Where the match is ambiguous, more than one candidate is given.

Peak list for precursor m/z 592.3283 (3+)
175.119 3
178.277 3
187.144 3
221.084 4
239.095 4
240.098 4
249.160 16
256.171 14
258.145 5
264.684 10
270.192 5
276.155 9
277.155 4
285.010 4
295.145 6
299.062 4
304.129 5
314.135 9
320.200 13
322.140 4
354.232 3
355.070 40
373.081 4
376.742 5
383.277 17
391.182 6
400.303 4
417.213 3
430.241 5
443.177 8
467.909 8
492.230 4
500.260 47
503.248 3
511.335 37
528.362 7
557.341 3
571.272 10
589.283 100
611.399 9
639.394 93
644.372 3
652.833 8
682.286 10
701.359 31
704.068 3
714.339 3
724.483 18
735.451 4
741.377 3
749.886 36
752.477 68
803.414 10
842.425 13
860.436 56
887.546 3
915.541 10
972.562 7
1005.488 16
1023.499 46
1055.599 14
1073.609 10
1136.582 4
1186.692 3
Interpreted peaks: 276.16 is y2 +EK | 391.18 is y3 +D | 492.23 is y4 +T | 589.28 is y5 +P | 295.15 is y5^2 | 803.41 is y7 +TL | 860.44 is y8 +G | 1023.50 is y9 +Y | 1136.58 is y10 +L | 270.19 is b2 +RL | 383.28 is b3 +L | 511.34 is b4 +Q | 256.17 is b4^2 | 639.39 is b5 +Q | 320.20 is b5^2 | 752.48 is b6 +L | 376.74 is b6^2 | 915.54 is b7 +Y | 972.56 is b8 +G | 1073.61 is b9 +T | 1186.69 is b10 +L | 258.15 is y2-18 | 571.27 is y5-18 | 842.43 is y8-18 | 1005.49 is y9-18 | 503.25 is y9-18^2 | 735.45 is b6-17 | 1055.60 is b9-18 | 611.40 is a5 | 724.48 is a6 | 887.55 is a7 | 249.16 is int LY-28 | 277.16 is int LY | 304.13 is int YGT-18 | 314.14 is int PTD | 322.14 is int YGT | 443.18 is int PTDE
Proposed sequence: RLLQQLYGTLPTDEK [99%]
Precursor error: +0.3 ppm
Explained intensity: 72%
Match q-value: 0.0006
Taxon: Saccharomyces cerevisiae
Order taken from the database: R1-L2, E14-K15

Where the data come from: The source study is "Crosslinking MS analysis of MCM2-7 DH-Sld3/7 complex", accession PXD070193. Sample origin: Saccharomyces cerevisiae. Recorded for this sample: run type: fraction series; material: purified MCM2-7 double hexamer-Sld3/Sld7 protein complex; treatment: BS3 crosslinking; dose: 5 mM BS3; extract: tryptic peptides, size exclusion enriched crosslinked peptides; fraction: SEC fraction 10. enzyme=trypsin. Spectrometer: Orbitrap Fusion Lumos.